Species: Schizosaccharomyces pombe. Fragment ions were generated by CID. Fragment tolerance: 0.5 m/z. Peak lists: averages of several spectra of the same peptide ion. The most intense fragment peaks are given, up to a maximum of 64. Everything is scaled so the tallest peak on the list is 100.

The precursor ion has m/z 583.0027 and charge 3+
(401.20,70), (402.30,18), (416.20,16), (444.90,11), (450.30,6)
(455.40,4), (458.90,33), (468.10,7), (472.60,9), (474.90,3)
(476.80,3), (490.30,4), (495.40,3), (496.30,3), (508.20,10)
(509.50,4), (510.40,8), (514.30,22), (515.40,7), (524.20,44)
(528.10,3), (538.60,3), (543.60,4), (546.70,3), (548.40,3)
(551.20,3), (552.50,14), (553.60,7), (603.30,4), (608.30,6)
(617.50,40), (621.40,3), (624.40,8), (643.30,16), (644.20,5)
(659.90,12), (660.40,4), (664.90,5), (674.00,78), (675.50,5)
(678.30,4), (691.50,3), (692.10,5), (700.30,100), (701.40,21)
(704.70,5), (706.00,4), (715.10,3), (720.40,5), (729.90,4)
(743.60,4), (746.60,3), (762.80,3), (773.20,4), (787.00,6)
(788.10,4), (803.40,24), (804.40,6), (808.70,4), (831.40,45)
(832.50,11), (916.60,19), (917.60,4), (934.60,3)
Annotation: y3 401.20, y7++ 416.20, b8++ 458.90, y8++ 472.60, y4-H2O 496.30, y4 514.30, y4 isotope 515.40, b9++ 524.20, b11++ 617.50, y5 643.30, y5 isotope 644.20, b12++ 674.00, y6 700.30, y6 isotope 701.40, b7 803.40, b7 isotope 804.40, y7 831.40, y7 isotope 832.50, b8 916.60, b8 isotope 917.60
Candidate: LHIVVQLLMGEIPER
Match confidence: confident, 99%
Molecular formula: C79H135N21O21S
Share of listed intensity explained: 71%
Backbone bonds with an ion: 6 of 14
From protein: Probable 26S proteasome regulatory subunit rpn3 (rpn3, O42897)